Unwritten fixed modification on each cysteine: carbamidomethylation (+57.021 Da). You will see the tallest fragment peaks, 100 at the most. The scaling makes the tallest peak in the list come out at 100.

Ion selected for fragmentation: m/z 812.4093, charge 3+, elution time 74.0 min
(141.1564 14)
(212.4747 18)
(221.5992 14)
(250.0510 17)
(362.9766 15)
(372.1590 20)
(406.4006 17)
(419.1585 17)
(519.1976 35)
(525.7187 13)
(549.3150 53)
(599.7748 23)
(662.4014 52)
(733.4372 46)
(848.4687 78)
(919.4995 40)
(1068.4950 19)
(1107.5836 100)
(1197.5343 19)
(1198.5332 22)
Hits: {"ELM(ox)GPWNKNEISTADAIFVQR": "90%"}
Mods: oxidation on M3 | Monoisotopic mass: 2434.1951 Da | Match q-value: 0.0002 | Organism: Mus musculus | Neutral mass: 2434.206 Da | Order not fixed by the main ion series: E1-I11, S12-T13, F18-R21
Explained peaks: y10 1107.5836, y7 848.4687, y4 549.3150, y5 662.4014, y6 733.4372, y8 919.4995, b10-NH3 1198.5332, b3-H2O 372.1590, b10-H2O 1197.5343, b9-H2O 1068.4950

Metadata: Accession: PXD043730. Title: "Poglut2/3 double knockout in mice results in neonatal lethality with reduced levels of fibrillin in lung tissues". The sample was sourced from Mus musculus. Peptides were generated by digestion with trypsin. Run on Q Exactive, fragmented with HCD.